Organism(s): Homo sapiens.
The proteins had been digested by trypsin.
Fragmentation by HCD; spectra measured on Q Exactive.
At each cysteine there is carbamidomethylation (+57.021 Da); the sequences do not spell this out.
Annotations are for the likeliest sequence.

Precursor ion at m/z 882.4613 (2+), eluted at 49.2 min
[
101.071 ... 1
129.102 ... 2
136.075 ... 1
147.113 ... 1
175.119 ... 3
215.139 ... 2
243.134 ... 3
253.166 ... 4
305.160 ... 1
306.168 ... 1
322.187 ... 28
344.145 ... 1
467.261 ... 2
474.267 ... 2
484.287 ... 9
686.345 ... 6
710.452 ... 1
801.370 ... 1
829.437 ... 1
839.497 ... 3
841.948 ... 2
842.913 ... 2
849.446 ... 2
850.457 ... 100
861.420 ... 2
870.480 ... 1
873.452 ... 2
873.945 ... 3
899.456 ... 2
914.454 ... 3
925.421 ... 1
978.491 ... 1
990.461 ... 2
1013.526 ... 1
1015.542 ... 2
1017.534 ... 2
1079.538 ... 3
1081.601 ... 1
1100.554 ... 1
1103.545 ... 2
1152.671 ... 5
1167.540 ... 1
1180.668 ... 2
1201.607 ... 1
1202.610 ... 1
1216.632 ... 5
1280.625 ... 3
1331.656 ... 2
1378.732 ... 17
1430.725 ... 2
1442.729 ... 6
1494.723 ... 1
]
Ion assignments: 101.071 [imm Q], 175.119 [y1], 253.166 [b2-NH3], 305.160 [y2-NH3], 322.187 [y2], 467.261 [b4-NH3], 484.287 [b4], 710.452 [b6], 839.497 [b7], 850.457 [precursor-CH4SO 2+], 861.420 [y7-CH4SO], 873.452 [precursor-H2O 2+], 873.945 [precursor-NH3 2+], 925.421 [y7], 990.461 [y8-CH4SO], 1081.601 [b9], 1103.545 [y9-CH4SO], 1152.671 [a10], 1167.540 [y9], 1180.668 [b10], 1216.632 [y10-CH4SO], 1280.625 [y10], 1331.656 [y11-CH4SO], 1378.732 [b12-CH4SO], 1430.725 [y12-CH4SO], 1442.729 [b12], 1494.723 [y12]
Peptide call: IRVDIIENQVM[+15.9949]DFR (99%)
Modifications: oxidation on M11 | Elemental formula: C76H126N22O24S | Calculated mass: 1762.9036 Da | Matched intensity: 81% | Cleavages seen: 9 of 13 | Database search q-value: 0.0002 | From protein: Glutathione S-transferase Mu 3 (GSTM3, P21266)